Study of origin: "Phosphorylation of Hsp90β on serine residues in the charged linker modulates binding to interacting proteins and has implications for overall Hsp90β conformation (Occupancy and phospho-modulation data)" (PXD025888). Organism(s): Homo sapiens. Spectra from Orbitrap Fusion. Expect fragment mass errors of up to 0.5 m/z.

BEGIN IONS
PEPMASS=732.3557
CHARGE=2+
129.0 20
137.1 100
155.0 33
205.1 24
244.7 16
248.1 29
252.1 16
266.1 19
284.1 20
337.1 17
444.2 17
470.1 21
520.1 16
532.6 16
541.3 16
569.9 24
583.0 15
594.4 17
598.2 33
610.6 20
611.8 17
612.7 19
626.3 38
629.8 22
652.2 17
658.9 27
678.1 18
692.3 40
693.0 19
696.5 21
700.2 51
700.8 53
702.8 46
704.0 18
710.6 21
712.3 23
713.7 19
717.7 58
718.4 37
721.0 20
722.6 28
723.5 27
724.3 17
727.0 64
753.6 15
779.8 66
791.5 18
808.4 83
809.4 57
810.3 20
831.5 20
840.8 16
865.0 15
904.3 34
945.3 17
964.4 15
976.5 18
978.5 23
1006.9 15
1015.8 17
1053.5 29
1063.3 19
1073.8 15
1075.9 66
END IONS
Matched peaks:
155.0  y1 +K[Label:13C(6)15N(2)]
284.1  y2 +E
470.1  y4 +GE
541.3  y5 +A
598.2  y6 +G
808.4  y8 +PI
1073.8  y10 +EK[Label:13C(6)15N(2)]
658.9  y13 2+ +GGE
205.1  b2 +M[Oxidation]G
520.1  b5 +GEE
137.1  y1-H2O
266.1  y2-H2O
976.5  b10-H2O
Assignment: M[Oxidation]GGEEK[Label:13C(6)15N(2)]PIGAGEEK[Label:13C(6)15N(2)] - 0.99
Elemental formula: C47[13C]12H98N12[15N]4O24S; Calculated mass: 1462.6945 Da; Explained intensity: 24%; Backbone bonds with an ion: 10 of 13; Protein's organism: Homo sapiens; Precursor neutral mass: 1462.697 Da; Order not fixed by the main ion series: G3-E4, P7-I8, G11-E12